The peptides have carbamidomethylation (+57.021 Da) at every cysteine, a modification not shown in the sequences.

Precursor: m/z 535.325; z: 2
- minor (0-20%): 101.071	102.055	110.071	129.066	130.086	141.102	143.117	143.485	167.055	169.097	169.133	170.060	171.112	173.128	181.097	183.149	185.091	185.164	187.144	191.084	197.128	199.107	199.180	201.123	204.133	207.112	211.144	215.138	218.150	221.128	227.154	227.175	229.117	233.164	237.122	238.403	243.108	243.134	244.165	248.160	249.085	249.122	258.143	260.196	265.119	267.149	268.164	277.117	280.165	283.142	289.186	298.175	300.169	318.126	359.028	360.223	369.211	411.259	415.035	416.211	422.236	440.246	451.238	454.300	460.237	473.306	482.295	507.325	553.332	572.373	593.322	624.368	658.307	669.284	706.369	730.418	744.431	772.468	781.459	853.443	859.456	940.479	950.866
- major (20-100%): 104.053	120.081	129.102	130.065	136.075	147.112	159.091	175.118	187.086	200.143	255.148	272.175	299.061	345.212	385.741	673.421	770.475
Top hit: WLPTVIAAAK
Posterior probability: 99%
Modified residues: none
Elemental formula: C52H84N12O12
Matched intensity: 34%
Backbone bonds with an ion: 8 of 9
Protein: Ubiquitin-like modifier-activating enzyme ATG7 (LOC116286657, A0A6P8H049)
Order not shown by the fragments: W1-L2
Marked peaks:
129.102,y1-H2O
130.086,y1-NH3
147.112,y1
159.091,W immonium
201.123,y2-NH3
218.150,y2
272.175,a2
280.165,internal PTV-H2O
289.186,y3
298.175,internal PTV
300.169,b2
360.223,y4
385.741,y8++
411.259,internal LPTV
473.306,y5
482.295,internal PTVIA
553.332,internal PTVIAA
572.373,y6
673.421,y7
770.475,y8
781.459,b7

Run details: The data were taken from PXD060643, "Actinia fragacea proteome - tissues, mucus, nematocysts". Derived from Actinia fragacea. Sample conditions: material: nematocysts; extract: SDT buffer protein extract, trypsin digest. The protease used was trypsin. Measurements were performed with Q Exactive HF as the instrument.